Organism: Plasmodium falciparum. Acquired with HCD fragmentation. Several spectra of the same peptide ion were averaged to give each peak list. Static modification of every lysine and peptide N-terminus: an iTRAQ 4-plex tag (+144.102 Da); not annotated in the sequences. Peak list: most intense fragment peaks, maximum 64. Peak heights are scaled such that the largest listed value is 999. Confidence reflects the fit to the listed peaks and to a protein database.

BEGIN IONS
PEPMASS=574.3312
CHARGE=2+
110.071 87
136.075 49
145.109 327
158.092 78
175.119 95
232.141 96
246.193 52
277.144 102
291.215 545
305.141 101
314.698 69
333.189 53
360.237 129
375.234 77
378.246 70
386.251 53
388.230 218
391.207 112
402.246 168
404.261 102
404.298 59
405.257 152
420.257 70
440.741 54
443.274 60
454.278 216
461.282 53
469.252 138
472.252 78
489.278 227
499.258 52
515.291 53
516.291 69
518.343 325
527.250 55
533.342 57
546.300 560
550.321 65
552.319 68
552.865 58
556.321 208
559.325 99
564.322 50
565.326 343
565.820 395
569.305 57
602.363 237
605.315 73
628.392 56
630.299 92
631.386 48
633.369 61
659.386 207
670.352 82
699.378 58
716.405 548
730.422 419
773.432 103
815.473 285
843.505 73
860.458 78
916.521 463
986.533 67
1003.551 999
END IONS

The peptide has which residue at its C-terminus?
That is arginine (R).

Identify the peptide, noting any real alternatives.
STVNINSLR (99%)

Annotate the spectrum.
175.119 y1
375.234 y3
489.278 y4
602.363 y5
716.405 y6
815.473 y7
916.521 y8
232.141 b1
333.189 b2
546.300 b4
659.386 b5
773.432 b6
860.458 b7
158.092 y1-NH3
472.252 y4-NH3
699.378 y6-NH3
404.261 a3
631.386 a5
565.326 parent-H2O 2+
565.820 parent-NH3 2+
145.109 whole tag

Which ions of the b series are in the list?
b1, b2, b4, b5, b6 and b7.